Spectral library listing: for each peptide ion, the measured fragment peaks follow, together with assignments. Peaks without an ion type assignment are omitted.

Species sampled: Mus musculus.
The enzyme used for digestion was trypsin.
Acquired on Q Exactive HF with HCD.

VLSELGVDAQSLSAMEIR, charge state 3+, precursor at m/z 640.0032
[175.119, 58] y1
[185.165, 86] a2
[213.160, 41] b2
[288.203, 59] y2
[330.166, 21] int(LSE)
[417.244, 16] y3
[548.284, 31] y4
[619.322, 53] y5
[706.355, 100] y6
[819.443, 21] y7
[906.472, 45] y8
Est. probability: 0.99